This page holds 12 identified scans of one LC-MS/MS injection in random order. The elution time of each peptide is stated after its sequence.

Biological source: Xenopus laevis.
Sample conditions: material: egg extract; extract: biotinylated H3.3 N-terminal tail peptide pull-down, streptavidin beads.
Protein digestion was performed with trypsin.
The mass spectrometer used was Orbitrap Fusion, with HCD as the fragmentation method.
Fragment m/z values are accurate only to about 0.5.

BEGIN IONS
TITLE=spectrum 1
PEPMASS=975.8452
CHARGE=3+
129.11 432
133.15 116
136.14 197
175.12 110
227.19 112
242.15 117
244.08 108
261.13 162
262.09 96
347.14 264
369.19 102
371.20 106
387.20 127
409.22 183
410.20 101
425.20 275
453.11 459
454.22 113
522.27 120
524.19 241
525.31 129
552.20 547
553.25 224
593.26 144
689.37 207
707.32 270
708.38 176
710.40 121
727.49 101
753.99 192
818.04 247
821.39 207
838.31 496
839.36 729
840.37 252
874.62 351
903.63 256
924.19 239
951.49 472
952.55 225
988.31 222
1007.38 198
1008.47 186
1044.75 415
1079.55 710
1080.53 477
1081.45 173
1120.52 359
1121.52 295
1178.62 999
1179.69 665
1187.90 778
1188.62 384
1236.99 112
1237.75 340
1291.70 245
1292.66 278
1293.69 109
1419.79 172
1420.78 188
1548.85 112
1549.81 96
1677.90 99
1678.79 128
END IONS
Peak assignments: 175.12: y1 +R | 262.09: y2 +S | 409.22: y3 +F | 522.27: y4 +I | 593.26: y5 +A | 707.32: y6 +N | 838.31: y7 +M | 951.49: y8 +L | 1079.55: y9 +Q | 1178.62: y10 +V | 1291.70: y11 +I | 1419.79: y12 +Q | 1548.85: y13 +E | 1677.90: y14 +E | 903.63: y15^2 +K | 1187.90: y21^2 | 1236.99: y22^2 +V | 453.11: b4 | 227.19: b4^2 | 552.20: b5 +V | 1007.38: b10 | 1120.52: b11 +L | 753.99: b14^2 +KEE | 818.04: b15^2 +Q | 874.62: b16^2 +I | 924.19: b17^2 +V | 988.31: b18^2 +Q | 1044.75: b19^2 +L | 244.08: y2-H2O | 425.20: a4 | 689.37: b13^2 or y6-H2O | 710.40: b7 or y12^2 | 821.39: b8-H2O or y7-NH3 | 839.36: b8 or y14^2 | 454.22: b4+i | 553.25: b5+i | 952.55: y8+i | 1080.53: y9+i | 1121.52: b11+i | 1179.69: y10+i | 1420.78: y12+i | 1549.81: y13+i | 1678.79: y14+i
Peptide matches:
#1 LSDHVGTEPALKEEQIVQLMNAIFSR - 99%
Eluted at 101.0 min

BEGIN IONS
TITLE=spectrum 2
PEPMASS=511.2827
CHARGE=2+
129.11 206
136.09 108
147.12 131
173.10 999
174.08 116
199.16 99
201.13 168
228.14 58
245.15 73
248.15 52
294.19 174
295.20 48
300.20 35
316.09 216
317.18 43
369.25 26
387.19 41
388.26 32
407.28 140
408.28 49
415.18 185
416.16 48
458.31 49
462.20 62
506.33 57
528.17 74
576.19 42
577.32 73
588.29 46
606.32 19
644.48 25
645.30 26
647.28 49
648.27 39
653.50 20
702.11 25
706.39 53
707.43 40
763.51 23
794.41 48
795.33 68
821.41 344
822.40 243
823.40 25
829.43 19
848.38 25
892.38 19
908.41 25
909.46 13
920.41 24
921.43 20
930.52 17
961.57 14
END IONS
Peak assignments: 147.12: y1 +K | 294.19: y2 +F | 407.28: y3 +L | 506.33: y4 +V | 577.32: y5 +A | 706.39: y6 +E | 821.41: y7 +D | 920.41: y8 +V | 201.13: b2 +TV | 316.09: b3 +D | 129.11: y1-H2O | 173.10: a2 | 408.28: y3+i
Peptide matches:
#1 TVDEAVLFK - 99%
Eluted at 44.9 min

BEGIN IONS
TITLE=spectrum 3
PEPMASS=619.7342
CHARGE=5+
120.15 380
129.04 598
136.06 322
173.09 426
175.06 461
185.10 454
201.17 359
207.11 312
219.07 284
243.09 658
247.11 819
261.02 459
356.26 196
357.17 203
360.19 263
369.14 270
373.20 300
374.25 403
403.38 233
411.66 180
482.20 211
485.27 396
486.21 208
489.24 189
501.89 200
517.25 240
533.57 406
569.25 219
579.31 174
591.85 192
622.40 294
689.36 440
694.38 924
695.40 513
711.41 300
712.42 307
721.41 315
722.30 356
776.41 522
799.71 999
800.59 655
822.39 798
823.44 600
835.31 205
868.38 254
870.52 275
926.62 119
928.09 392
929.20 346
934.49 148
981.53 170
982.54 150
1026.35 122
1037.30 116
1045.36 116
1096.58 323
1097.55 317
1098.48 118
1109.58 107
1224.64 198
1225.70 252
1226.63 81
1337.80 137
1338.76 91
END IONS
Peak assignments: 175.06: y1 +R | 517.25: y4 +TIK | 721.41: y6 +TC | 868.38: y7 +F | 981.53: y8 +L | 1096.58: y9 +D | 1224.64: y10 +K | 1337.80: y11 +I | 799.71: y13^2 +PY | 533.57: y13^3 | 835.31: y14^2 +A | 928.09: y16^2 +DA | 1045.36: y18^2 +SF | 369.14: b3 +VIR | 579.31: b5 +PL | 694.38: b6 +D | 822.39: b7 +Q | 411.66: b7^2 | 185.10: a2 or b3^2 | 870.52: y15^2 or b16-H2O^2 | 120.15: imm F | 136.06: imm Y | 695.40: b6+i | 1338.76: y11+i
Peptide matches:
#1 VIRPLDQPSSFDAAPYIKDLFTCTIKR - 99%
Eluted at 86.0 min

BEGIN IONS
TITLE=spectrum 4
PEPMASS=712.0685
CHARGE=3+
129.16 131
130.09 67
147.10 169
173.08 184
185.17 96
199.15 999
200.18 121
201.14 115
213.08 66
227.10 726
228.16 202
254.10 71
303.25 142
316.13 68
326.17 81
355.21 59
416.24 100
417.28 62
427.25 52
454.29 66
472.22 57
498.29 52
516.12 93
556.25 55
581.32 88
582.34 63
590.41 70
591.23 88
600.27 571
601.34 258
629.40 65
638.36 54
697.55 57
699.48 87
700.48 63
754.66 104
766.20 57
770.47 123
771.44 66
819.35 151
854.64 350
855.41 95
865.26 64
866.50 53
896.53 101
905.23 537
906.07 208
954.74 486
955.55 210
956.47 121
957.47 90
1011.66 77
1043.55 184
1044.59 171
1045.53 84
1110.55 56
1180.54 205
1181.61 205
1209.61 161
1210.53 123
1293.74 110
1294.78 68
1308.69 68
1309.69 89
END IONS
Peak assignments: 147.10: y1 +K | 303.25: y3 +GV | 416.24: y4 +L | 600.27: y6 +PS | 699.48: y7 +V | 770.47: y8 +A | 956.47: y9 +W | 1043.55: y10 +S | 1180.54: y11 +H | 591.23: y11^2 | 1293.74: y12 +L | 754.66: y14^2 +DV | 819.35: y15^2 +E | 854.64: y16^2 +A | 905.23: y17^2 +T | 954.74: y18^2 +V | 227.10: b2 +LL | 326.17: b3 +V | 427.25: b4 +T | 498.29: b5 +A | 129.16: y1-H2O | 638.36: y12-H2O^2 | 199.15: a2 | 601.34: y6+i | 771.44: y8+i | 957.47: y9+i | 1294.78: y12+i
Peptide matches:
#1 LLVTAEDVLHSWAVPSLGVK - 99%
Eluted at 97.0 min

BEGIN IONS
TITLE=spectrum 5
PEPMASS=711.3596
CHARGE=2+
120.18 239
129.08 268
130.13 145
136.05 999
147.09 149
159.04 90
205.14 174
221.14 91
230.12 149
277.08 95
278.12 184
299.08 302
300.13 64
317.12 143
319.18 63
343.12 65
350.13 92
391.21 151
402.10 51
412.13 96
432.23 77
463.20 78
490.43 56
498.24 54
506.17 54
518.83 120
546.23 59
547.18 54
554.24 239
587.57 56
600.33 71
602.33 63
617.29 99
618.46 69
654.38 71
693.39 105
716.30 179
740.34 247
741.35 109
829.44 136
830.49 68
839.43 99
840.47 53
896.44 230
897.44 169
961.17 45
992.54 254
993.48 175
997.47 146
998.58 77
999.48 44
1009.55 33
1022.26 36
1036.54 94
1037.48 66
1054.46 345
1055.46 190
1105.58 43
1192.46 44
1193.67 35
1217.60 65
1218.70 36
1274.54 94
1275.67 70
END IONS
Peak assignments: 147.09: y1 +K | 278.12: y2 +M | 391.21: y3 +L | 554.24: y4 +Y | 740.34: y6 +SV | 839.43: y7 +V | 896.44: y8 +G | 997.47: y9 +T | 1054.46: y10 +G | 1217.60: y11 +Y | 1274.54: y12 +G | 205.14: b2 +FG | 129.08: y1-H2O | 1036.54: y10-H2O | 518.83: y10-H2O^2 | 600.33: y11-H2O^2 | 350.13: b3-H2O | 498.24: a5 | 136.05: imm Y | 741.35: y6+i | 897.44: y8+i | 998.58: y9+i | 1055.46: y10+i | 1218.70: y11+i
Peptide matches:
#1 FGYGTGVSVYLMK - 99%
Eluted at 68.1 min

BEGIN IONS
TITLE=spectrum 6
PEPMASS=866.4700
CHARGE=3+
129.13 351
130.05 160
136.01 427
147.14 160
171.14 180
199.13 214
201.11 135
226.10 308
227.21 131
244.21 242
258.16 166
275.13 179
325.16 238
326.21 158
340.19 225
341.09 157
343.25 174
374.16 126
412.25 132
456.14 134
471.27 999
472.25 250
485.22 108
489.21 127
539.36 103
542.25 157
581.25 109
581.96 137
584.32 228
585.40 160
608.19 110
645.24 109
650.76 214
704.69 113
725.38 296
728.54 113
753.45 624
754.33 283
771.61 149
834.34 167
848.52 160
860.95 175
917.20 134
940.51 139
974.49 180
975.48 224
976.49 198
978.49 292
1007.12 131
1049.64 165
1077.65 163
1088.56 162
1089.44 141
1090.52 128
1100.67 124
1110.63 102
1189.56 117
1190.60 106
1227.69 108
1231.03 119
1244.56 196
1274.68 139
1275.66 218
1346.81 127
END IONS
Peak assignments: 147.14: y1 +K | 275.13: y2 +Q | 374.16: y3 +V | 471.27: y4 +P | 584.32: y5 +L | 1100.67: y10 | 1244.56: y12 +GS | 244.21: b2 +SR | 343.25: b3 +V | 753.45: b7 | 978.49: b9 +PQ | 1077.65: b10 +V | 539.36: b10^2 | 129.13: y1-H2O | 258.16: y2-NH3 | 226.10: b2-H2O | 325.16: b3-H2O | 848.52: b16-H2O^2 | 412.25: a4 | 1049.64: a10 | 472.25: y4+i | 754.33: b7+i
Peptide matches:
#1 SRVPITVPQVFEGSSESNVLPVQK - 99%
Eluted at 72.0 min

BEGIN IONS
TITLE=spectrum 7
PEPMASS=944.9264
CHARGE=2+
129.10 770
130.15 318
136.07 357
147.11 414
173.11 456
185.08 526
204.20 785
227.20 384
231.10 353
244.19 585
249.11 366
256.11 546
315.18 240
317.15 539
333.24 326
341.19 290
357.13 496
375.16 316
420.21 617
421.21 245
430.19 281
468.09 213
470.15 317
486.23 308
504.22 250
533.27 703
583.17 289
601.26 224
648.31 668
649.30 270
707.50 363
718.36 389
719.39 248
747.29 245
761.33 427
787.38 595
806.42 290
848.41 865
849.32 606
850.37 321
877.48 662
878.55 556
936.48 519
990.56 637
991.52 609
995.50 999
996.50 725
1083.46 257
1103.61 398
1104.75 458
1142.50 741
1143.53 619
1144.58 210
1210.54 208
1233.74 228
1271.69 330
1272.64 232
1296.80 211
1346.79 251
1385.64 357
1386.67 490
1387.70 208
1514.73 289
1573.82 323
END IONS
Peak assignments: 147.11: y1 +K | 204.20: y2 +G | 333.24: y3 +E | 420.21: y4 +S | 533.27: y5 +L | 648.31: y6 +D | 761.33: y7 +L | 848.41: y8 +S | 995.50: y9 +F | 1142.50: y10 +F | 1271.69: y11 +E | 1385.64: y12 +N | 1514.73: y13 +E | 375.16: b4 | 504.22: b5 +E | 747.29: b7 +NE | 129.10: y1-H2O | 315.18: y3-H2O | 185.08: b2-H2O | 256.11: b3-H2O | 357.13: b4-H2O | 486.23: b5-H2O | 601.26: b6-NH3 | 421.21: y4+i | 649.30: y6+i | 849.32: y8+i | 996.50: y9+i | 1143.53: y10+i | 1272.64: y11+i
Peptide matches:
#1 DSATENEFFSLDLSEGK - 99%
Eluted at 87.9 min

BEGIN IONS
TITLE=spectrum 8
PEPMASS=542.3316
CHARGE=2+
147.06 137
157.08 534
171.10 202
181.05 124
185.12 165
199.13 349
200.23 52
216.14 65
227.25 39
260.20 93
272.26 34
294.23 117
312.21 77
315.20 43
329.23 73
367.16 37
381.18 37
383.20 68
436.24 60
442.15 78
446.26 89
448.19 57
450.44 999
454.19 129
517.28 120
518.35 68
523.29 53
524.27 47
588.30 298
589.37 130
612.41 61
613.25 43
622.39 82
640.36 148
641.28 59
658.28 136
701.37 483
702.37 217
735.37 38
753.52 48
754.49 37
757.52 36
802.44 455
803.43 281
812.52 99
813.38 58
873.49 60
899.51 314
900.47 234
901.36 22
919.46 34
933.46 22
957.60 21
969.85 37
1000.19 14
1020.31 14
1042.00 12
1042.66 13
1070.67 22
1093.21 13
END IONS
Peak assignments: 147.06: y1 +K | 260.20: y2 +I | 446.26: y3 +W | 517.28: y4 +A | 588.30: y5 +A | 701.37: y6 +I | 802.44: y7 +T | 899.51: y8 +P | 450.44: y8^2 | 185.12: b2 +AI | 383.20: b4 +PT | 919.46: b9-H2O | 157.08: a2 | 589.37: y5+i | 702.37: y6+i | 803.43: y7+i
Peptide matches:
#1 AIPTIAAWIK - 99%
Eluted at 74.1 min

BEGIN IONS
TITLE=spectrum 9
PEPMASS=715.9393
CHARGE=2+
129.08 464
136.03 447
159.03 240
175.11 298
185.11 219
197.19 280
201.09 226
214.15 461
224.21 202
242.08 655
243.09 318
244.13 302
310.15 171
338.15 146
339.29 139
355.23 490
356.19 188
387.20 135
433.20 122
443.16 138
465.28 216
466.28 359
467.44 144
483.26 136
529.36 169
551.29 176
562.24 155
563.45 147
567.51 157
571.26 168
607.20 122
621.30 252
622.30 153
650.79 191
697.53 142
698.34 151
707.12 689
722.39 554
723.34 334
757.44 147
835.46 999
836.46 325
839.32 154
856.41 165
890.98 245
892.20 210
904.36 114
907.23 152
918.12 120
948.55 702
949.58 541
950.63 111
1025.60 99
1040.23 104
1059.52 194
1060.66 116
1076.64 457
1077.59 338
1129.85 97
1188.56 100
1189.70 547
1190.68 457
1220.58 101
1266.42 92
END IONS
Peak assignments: 175.11: y1 +R | 387.20: y3 +IV | 621.30: y5 +AY | 722.39: y6 +T | 835.46: y7 +L | 948.55: y8 +L | 1076.64: y9 +Q | 1189.70: y10 +L | 242.08: b2 +QL | 355.23: b3 +L | 483.26: b4 +Q | 224.21: b2-H2O | 338.15: b3-NH3 | 465.28: b4-H2O | 466.28: b4-NH3 | 214.15: a2 | 707.12: precursor-H2O^2 | 136.03: imm Y | 467.44: b4-NH3+i | 723.34: y6+i | 836.46: y7+i | 949.58: y8+i | 1077.59: y9+i | 1190.68: y10+i
Peptide matches:
#1 QLLQLLTAYIVR - 99%
Eluted at 105.7 min

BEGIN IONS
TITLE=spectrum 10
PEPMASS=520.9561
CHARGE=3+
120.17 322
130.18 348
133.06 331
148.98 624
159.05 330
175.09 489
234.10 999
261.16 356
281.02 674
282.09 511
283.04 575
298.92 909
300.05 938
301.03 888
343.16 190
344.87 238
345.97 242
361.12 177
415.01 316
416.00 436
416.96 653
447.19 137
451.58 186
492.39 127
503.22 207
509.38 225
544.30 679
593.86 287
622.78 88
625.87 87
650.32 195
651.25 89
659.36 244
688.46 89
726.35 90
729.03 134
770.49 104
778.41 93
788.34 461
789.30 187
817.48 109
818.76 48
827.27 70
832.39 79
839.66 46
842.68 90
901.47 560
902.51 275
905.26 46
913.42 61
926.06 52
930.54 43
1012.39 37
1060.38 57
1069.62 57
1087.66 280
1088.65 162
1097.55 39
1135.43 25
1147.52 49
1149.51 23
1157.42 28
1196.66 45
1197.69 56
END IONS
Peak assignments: 175.09: y1 +R | 544.30: y4 +QKI | 659.36: y5 +D | 788.34: y6 +E | 901.47: y7 +L | 1087.66: y8 +W | 593.86: y9^2 +V | 650.32: y10^2 +L | 509.38: b8^2 | 1069.62: y8-H2O | 234.10: a2 | 451.58: b7^2 or y7^2 | 120.17: imm F | 159.05: imm W | 789.30: y6+i | 1088.65: y8+i
Peptide matches:
#1 NFLVWLEDQKIR - 99%
Eluted at 75.6 min

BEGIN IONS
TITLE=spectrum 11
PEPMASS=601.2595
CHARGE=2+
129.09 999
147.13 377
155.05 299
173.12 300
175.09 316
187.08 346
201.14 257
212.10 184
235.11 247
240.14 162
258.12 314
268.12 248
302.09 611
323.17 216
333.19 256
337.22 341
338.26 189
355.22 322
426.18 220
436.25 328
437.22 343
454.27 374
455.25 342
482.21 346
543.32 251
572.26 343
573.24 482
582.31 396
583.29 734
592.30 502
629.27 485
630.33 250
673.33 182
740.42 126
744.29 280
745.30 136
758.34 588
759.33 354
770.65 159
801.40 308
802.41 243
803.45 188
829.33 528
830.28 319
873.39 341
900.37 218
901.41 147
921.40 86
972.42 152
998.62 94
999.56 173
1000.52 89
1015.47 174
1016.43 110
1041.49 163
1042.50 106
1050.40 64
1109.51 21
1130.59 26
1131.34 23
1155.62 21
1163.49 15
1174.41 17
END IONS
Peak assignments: 175.09: y1 +R | 482.21: y4 +GYS | 629.27: y5 +F | 758.34: y6 +E | 829.33: y7 +A | 900.37: y8 +A | 1015.47: y9 +D | 1130.59: y10 +D | 187.08: b2 +AD | 302.09: b3 +D | 573.24: b6 +AAE | 426.18: b5-H2O | 592.30: precursor-H2O^2 | 630.33: y5+i | 759.33: y6+i | 830.28: y7+i | 901.41: y8+i | 1016.43: y9+i
Peptide matches:
#1 ADDAAEFGYSR - 99%
Eluted at 27.3 min

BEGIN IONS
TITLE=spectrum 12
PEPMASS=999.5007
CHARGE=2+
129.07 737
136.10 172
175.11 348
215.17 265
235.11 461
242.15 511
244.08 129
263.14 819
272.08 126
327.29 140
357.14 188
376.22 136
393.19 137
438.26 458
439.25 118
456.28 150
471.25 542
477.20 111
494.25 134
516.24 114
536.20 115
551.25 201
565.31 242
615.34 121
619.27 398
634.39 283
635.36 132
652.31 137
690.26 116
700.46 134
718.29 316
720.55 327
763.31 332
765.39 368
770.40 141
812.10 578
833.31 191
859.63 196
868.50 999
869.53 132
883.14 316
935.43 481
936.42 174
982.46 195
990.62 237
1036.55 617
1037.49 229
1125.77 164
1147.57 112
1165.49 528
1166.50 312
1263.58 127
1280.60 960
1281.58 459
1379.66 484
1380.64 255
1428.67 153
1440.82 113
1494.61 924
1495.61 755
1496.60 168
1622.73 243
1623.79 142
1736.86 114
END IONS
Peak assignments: 175.11: y1 +R | 494.25: y4 +SCE | 565.31: y5 +A | 765.39: y7 +TV | 935.43: y9 +GI | 1036.55: y10 +T | 1165.49: y11 +E | 1280.60: y12 +D | 1379.66: y13 +V | 690.26: y13^2 | 1494.61: y14 +D | 1622.73: y15 +K | 812.10: y15^2 | 868.50: y16^2 +L | 263.14: b2 +YV | 376.22: b3 +L | 619.27: b5 +KD | 718.29: b6 +V | 833.31: b7 +D | 477.20: y4-NH3 | 1147.57: y11-H2O | 1263.58: y12-NH3 | 859.63: y16-H2O^2 | 700.46: b6-H2O | 235.11: a2 | 990.62: precursor-H2O^2 | 936.42: y9+i | 1037.49: y10+i | 1166.50: y11+i | 1281.58: y12+i | 1380.64: y13+i | 1495.61: y14+i | 1623.79: y15+i
Peptide matches:
#1 YVLKDVDETGITVASCER - 99%
Eluted at 51.9 min